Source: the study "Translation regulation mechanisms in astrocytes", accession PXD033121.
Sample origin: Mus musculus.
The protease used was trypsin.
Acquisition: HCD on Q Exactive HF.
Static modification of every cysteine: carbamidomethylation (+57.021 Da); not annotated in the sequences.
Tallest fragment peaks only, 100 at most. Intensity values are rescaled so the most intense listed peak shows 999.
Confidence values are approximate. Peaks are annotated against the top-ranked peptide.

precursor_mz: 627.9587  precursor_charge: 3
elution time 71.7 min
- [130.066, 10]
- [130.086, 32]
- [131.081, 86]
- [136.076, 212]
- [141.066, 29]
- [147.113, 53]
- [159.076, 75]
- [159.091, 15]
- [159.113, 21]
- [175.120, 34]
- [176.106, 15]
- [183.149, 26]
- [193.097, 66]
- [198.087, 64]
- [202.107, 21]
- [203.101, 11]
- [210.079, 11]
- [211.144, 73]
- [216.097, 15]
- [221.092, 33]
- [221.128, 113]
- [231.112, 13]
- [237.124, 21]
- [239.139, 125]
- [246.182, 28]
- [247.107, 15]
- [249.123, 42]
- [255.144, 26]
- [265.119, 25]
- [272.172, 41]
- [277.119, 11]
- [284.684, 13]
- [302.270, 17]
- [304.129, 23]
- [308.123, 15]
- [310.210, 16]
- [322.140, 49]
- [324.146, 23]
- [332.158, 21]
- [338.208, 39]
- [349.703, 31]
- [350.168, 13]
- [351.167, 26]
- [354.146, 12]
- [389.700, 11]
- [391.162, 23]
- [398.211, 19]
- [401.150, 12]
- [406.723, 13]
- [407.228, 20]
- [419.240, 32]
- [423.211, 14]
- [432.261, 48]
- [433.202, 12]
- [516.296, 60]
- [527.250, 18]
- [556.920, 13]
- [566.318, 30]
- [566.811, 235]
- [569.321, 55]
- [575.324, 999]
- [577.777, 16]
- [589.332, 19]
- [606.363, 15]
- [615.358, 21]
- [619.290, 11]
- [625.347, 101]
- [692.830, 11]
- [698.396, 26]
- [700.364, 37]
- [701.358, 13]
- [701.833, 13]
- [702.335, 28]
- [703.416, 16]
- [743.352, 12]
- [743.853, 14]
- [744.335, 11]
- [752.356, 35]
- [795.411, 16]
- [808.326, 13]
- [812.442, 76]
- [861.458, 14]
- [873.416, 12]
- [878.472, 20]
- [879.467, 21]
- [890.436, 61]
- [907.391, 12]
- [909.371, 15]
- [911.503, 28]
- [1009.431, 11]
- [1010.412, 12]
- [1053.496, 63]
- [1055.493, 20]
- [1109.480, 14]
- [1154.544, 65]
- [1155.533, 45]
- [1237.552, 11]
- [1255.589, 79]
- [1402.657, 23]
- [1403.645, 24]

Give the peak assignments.
y1+ +K = 147.11; y2+ +V = 246.18; y3+ +W = 432.26; y4+ +H = 569.32; y5+ +M = 700.36; y6+ +W[Trp->Kynurenin] = 890.44; y7+ +Y = 1053.50; y7++ = 527.25; y8+ +T = 1154.54; y8++ = 577.78; y9+ +T = 1255.59; y10+ +F = 1402.66; y10++ = 701.83; y11++ +T = 752.36; b2+ +AS = 159.08; b3+ +G = 216.10; y1-NH3+ = 130.09; y6-NH3+ = 873.42; y9-H2O++ = 619.29; y10-H2O++ = 692.83; y11-H2O++ = 743.35; y11-NH3++ = 743.85; b2-H2O+ = 141.07; b3-H2O+ = 198.09; a2+ = 131.08; int GYT-H2O = 304.13; int SGY = 308.12; int GYT = 322.14; int TFT-H2O = 332.16; int TFT = 350.17; int HWV = 423.21; Y immonium = 136.08; W immonium = 159.09

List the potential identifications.
ASGYTFTTYW[Trp->Kynurenin]MHWVK (0.90)

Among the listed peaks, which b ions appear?
b2 and b3.

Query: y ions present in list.
y1, y2, y3, y4, y5, y6, y7, y8, y9, y10 and y11.

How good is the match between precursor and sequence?
m/z (calc) = 627.9591; error = -0.7 ppm.